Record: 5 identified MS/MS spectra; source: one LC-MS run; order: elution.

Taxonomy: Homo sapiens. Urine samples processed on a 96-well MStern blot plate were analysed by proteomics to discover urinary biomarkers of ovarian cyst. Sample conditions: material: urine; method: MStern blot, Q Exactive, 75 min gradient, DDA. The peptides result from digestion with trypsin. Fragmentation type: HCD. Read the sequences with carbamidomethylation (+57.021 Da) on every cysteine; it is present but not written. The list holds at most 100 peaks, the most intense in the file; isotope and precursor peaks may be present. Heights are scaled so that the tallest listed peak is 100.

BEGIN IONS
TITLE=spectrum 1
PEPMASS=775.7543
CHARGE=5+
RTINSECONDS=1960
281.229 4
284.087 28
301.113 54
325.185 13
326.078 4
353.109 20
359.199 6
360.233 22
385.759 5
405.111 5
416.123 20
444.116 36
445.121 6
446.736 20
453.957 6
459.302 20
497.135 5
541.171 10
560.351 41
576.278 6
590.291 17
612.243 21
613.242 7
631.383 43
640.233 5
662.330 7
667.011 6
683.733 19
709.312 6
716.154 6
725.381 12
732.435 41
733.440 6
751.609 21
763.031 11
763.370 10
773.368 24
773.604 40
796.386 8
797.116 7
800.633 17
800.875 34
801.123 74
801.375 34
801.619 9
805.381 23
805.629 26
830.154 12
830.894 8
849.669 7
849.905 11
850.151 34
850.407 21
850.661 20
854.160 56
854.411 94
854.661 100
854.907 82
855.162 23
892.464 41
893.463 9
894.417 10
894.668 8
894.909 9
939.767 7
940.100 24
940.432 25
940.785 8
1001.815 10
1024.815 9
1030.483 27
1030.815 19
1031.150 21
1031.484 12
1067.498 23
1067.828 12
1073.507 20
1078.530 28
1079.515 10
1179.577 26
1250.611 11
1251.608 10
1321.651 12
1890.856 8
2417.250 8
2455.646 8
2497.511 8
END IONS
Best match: EGDCPVQSGKTWQDCEYKDAAKAATGECTATVGKR
Reliability: very likely, 90%
Next best: none
Molecular formula: C159H252N48O59S3 | Protein: Kininogen-1 (KNG1, P01042) | Position in protein: 80-114
What each peak is:
| m/z | ion |
|---|---|
| 360.233 | y3 |
| 459.302 | y4 |
| 560.351 | y5 |
| 631.383 | y6 |
| 732.435 | y7 |
| 892.464 | y8 |
| 446.736 | y8^2 |
| 1078.530 | y10 |
| 1179.577 | y11 |
| 590.291 | y11^2 |
| 1250.611 | y12 |
| 1321.651 | y13 |
| 725.381 | y14^2 |
| 763.031 | y21^3 |
| 939.767 | y25^3 |
| 1030.483 | y28^3 |
| 284.087 | b3-H2O |
| 444.116 | b4-H2O |
| 541.171 | b5-H2O |
| 640.233 | b6-H2O |
| 325.185 | PVQ internal |
| 445.121 | b4-H2O isotope |
| 733.440 | y7 isotope |
| 763.370 | y21^3 isotope |
| 893.463 | y8 isotope |
| 940.100 | y25^3 isotope |
| 940.432 | y25^3 2nd isotope |
| 1030.815 | y28^3 isotope |
| 1031.150 | y28^3 2nd isotope |
| 1031.484 | y28^3 3rd isotope |
| 1251.608 | y12 isotope |

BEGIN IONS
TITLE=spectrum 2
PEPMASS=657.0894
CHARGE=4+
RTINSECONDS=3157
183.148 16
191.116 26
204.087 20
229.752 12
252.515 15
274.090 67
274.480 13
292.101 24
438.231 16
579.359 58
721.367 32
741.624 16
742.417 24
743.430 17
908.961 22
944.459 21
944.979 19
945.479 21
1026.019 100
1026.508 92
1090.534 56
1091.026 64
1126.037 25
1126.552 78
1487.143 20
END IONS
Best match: KVFAEYASFRLEPESEYYKLR
Reliability: very likely, 90%
Next best: none
Molecular formula: C123H181N29O35 | Protein: Angiopoietin-related protein 2 (ANGPTL2, Q9UKU9) | Position in protein: 376-396
What each peak is:
| m/z | ion |
|---|---|
| 579.359 | y4 |
| 742.417 | y5 |
| 908.961 | y14^2 |
| 944.459 | y15^2 |
| 1026.019 | y16^2 |
| 1090.534 | y17^2 |
| 1126.037 | y18^2 |
| 438.231 | b11^3 |
| 721.367 | b12^2 |
| 1091.026 | y17^2 isotope |

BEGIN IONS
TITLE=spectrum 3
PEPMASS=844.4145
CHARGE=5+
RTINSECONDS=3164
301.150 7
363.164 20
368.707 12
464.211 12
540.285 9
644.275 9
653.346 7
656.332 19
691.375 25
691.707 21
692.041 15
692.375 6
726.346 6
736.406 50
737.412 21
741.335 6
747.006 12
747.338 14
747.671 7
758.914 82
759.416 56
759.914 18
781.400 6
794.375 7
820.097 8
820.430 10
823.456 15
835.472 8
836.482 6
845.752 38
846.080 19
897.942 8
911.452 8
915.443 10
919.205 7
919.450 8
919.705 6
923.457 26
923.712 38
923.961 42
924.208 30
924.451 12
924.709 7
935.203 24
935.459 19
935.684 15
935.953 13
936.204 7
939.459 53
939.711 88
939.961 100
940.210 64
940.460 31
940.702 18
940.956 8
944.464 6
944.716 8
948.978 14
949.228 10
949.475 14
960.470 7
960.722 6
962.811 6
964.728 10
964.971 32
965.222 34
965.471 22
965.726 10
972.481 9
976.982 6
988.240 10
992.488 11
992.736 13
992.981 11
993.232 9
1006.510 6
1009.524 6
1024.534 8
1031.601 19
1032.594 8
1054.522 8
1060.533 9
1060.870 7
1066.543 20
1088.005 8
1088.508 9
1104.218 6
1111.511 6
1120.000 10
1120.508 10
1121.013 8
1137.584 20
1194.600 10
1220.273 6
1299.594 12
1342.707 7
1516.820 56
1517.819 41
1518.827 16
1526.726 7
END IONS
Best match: YAQTPANM[Oxidation]FYIVACDNRDQRRDPPQYPVVPVHLDR
Reliability: very likely, 90%
Next best: none
Molecular formula: C185H281N55O55S2 | Protein: Non-secretory ribonuclease (RNASE2, P10153) | Position in protein: 125-159
What each peak is:
| m/z | ion |
|---|---|
| 540.285 | y4 |
| 736.406 | y6 |
| 368.707 | y6^2 |
| 835.472 | y7 |
| 1031.601 | y9 |
| 1516.820 | y13 |
| 758.914 | y13^2 |
| 691.375 | y17^3 |
| 911.452 | y22^3 |
| 363.164 | b3 |
| 464.211 | b4 |
| 653.346 | y11-NH3^2 |
| 301.150 | AQT internal |
| 691.707 | y17^3 isotope |
| 692.041 | y17^3 2nd isotope |
| 692.375 | y17^3 3rd isotope |
| 737.412 | y6 isotope |
| 759.416 | y13^2 isotope |
| 759.914 | y13^2 2nd isotope |
| 836.482 | y7 isotope |
| 1517.819 | y13 isotope |
| 1518.827 | y13 2nd isotope |

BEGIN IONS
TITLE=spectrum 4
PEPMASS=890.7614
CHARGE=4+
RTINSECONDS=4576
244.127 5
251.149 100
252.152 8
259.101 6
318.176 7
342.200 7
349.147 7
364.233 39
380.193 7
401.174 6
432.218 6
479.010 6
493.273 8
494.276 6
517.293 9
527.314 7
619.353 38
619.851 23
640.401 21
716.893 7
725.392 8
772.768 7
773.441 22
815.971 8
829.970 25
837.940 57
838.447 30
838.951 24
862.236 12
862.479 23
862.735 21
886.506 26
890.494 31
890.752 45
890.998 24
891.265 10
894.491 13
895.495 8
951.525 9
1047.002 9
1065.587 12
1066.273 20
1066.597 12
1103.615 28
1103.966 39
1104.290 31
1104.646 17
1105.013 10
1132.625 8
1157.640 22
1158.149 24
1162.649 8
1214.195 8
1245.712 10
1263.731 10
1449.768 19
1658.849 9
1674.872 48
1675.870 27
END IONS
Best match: LHLEGNKLQVLGKDLLLPQPDLRYLFLNGNK at M+1
Reliability: very likely, 90%
Next best: none
Molecular formula: C164H268N44O44 | Protein: Leucine-rich alpha-2-glycoprotein (LRG1, P02750) | Position in protein: 217-247
What each peak is:
| m/z | ion |
|---|---|
| 318.176 | y3 |
| 432.218 | y4 |
| 619.353 | y10^2 |
| 1449.768 | y12 |
| 725.392 | y12^2 |
| 1674.872 | y14 |
| 837.940 | y14^2 |
| 894.491 | y15^2 |
| 1157.640 | y20^2 |
| 1214.195 | y21^2 |
| 1263.731 | y22^2 |
| 1103.615 | y29^3 |
| 862.236 | y30^4 |
| 251.149 | b2 |
| 364.233 | b3 |
| 493.273 | b4 |
| 517.293 | b9^2 |
| 1132.625 | b10 |
| 1245.712 | b11 |
| 773.441 | b14^2 |
| 829.970 | b15^2 |
| 886.506 | b16^2 |
| 244.127 | y2-NH3 |
| 716.893 | y12-NH3^2 |
| 1104.646 | a10 |
| 342.200 | DLL internal |
| 380.193 | HLE internal |
| 252.152 | b2 isotope |
| 494.276 | b4 isotope |
| 619.851 | y10^2 isotope |
| 838.447 | y14^2 isotope |
| 838.951 | y14^2 2nd isotope |
| 1158.149 | y20^2 isotope |
| 1675.870 | y14 isotope |

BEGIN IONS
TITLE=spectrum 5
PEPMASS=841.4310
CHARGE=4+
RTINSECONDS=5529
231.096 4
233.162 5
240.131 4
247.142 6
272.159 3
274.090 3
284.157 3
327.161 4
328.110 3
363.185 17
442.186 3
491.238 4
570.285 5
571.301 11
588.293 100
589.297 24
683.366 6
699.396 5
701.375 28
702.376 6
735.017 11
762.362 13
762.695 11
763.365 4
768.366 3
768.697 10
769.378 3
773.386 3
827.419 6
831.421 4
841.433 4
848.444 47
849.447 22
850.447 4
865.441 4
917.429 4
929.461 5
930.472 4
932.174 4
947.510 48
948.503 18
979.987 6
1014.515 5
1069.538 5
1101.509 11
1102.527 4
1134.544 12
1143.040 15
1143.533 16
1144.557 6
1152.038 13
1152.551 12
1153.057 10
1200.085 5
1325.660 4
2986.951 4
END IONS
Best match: AELKEKFTAFCKAQGFTEDTIVFLPQTDK
Reliability: very likely, 90%
Next best: none
Molecular formula: C153H236N36O47S | Protein: Prostaglandin-H2 D-isomerase (PTGDS, P41222) | Position in protein: 157-185
What each peak is:
| m/z | ion |
|---|---|
| 363.185 | y3 |
| 491.238 | y4 |
| 588.293 | y5 |
| 701.375 | y6 |
| 848.444 | y7 |
| 827.419 | y14^2 |
| 571.301 | b5 |
| 699.396 | b6 |
| 947.510 | b8 |
| 1325.660 | b11 |
| 1101.509 | b19^2 |
| 1152.038 | b20^2 |
| 768.366 | b20^3 |
| 570.285 | y5-H2O |
| 683.366 | y6-H2O |
| 831.421 | y7-NH3 |
| 1143.040 | b20-H2O^2 |
| 1200.085 | b21-NH3^2 |
| 231.096 | TE internal |
| 247.142 | VF internal |
| 327.161 | PQT internal |
| 442.186 | PQTD internal |
| 589.297 | y5 isotope |
| 702.376 | y6 isotope |
| 849.447 | y7 isotope |
| 850.447 | y7 2nd isotope |
| 1143.533 | b20-H2O^2 isotope |